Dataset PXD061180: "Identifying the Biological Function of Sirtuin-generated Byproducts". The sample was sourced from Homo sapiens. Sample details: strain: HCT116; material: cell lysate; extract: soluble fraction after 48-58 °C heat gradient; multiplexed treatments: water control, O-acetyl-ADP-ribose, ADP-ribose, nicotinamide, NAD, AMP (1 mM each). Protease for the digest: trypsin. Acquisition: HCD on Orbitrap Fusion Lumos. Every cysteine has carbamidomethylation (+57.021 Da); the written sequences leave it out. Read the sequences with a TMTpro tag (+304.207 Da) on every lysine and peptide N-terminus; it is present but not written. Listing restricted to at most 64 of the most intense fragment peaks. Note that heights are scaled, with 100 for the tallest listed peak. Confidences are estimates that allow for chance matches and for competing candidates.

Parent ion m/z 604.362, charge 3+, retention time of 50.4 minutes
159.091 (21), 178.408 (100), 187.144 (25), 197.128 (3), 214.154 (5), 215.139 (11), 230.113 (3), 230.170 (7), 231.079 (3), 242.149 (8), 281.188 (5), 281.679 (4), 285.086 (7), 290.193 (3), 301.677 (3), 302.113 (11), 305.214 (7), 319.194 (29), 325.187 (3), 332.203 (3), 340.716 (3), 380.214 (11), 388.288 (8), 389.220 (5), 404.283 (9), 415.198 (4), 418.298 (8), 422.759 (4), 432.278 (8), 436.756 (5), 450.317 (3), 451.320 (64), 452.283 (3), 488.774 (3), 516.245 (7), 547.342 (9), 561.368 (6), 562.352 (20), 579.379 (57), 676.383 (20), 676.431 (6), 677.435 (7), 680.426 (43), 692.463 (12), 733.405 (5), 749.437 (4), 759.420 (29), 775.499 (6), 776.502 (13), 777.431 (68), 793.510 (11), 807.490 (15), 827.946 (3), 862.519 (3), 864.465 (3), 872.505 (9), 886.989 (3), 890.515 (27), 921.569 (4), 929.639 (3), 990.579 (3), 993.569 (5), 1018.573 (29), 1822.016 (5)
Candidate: LEETIQITQK (0.99)
PTMs: only the fixed ones
Theoretical neutral mass: 1810.0697 Da
Intensity explained: 60%
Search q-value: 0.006
Organism: Homo sapiens
Marked peaks: {"y1": 451.320, "y2": 579.379, "y2++": 290.193, "y3": 680.426, "y3++": 340.716, "y4": 793.510, "y5": 921.569, "b1": 418.298, "b2": 547.342, "b3": 676.383, "b4": 777.431, "b5": 890.515, "b6": 1018.573, "y2-H2O": 561.368, "y2-NH3": 562.352, "y2-NH3++": 281.679, "y3-NH3++": 332.203, "y4-H2O": 775.499, "y5-H2O++": 452.283, "b4-H2O": 759.420, "b5-H2O": 872.505, "a4": 749.437, "a5": 862.519, "a6": 990.579, "int TI-CO": 187.144, "int TI-H2O": 197.128, "int IQ-CO": 214.154, "int TI": 215.139, "int TQ": 230.113, "int IQ": 242.149, "tag ion": 305.214}